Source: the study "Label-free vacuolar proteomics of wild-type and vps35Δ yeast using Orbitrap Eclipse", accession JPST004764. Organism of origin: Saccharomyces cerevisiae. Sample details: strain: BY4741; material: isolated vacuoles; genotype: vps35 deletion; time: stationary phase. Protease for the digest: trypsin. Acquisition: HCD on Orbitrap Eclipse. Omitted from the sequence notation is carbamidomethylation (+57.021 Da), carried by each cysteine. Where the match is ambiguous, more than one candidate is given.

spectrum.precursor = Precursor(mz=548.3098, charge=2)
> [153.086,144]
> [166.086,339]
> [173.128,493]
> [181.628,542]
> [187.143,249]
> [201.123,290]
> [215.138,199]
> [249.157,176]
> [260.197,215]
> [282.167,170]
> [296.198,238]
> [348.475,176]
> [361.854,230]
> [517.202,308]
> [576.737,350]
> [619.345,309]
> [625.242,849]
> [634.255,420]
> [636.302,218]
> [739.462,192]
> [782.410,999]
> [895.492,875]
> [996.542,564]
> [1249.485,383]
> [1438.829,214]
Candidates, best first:
* VTIYEMVLK [0.99]
Mods: none
Molecular formula: C51H86N10O14S
Calculated mass: 1094.6046 Da
Explained intensity: 48%
Source protein: Rho-type GTPase-activating protein 2 (RGA2, Q06407)
Organism: Saccharomyces cerevisiae
Residues whose order the peaks leave open: E5-V7, L8-K9
Peak annotations:
ion	m/z
a2	173.13
internal TI-CO	187.14
b2	201.12
internal TI	215.14
y2	260.20
b3-H2O	296.20
y5	619.35
y6	782.41
y7	895.49
y8	996.54